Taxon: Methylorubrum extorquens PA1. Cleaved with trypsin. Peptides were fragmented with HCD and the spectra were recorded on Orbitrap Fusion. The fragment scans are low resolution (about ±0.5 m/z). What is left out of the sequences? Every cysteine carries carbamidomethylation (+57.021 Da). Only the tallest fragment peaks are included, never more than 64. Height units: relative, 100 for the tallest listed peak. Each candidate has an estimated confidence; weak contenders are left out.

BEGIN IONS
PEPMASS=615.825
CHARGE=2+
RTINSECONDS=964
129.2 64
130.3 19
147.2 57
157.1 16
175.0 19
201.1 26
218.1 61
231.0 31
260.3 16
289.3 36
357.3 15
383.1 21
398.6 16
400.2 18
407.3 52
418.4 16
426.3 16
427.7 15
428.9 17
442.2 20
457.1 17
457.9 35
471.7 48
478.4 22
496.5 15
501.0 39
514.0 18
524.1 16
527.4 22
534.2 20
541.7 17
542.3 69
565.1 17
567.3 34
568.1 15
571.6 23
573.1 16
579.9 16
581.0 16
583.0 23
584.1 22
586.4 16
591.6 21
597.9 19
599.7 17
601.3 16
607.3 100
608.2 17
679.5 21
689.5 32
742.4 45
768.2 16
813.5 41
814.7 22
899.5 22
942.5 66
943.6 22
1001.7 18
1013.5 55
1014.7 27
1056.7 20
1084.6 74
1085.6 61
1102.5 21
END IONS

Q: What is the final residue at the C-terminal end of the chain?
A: Lysine, K.

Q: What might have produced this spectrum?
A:
1. RQAADSIAEAAK - almost certain

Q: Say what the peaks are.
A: 129.2: a1+ or y1-H2O+; 147.2: y1+; 201.1: y2-NH3+; 218.1: y2+; 289.3: y3+; 407.3: b8++; 418.4: y4+; 542.3: b5+; 601.3: a6+; 607.3: prec-H2O++; 689.5: y7+; 742.4: b7+; 813.5: b8+; 814.7: b8+ isotope; 942.5: b9+; 943.6: b9+ isotope; 1013.5: b10+; 1014.7: b10+ isotope; 1084.6: b11+; 1085.6: b11+ isotope

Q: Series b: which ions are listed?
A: b5, b7, b8, b9, b10 and b11.

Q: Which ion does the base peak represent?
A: m/z 607.3 = prec-H2O++; the whole peptide after loss of water.

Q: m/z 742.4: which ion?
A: The annotation at m/z 742.4 is b7+, which stands for the first 7 residues (RQAADSI), charge 1+.

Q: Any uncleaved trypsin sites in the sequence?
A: 1 missed: after R1.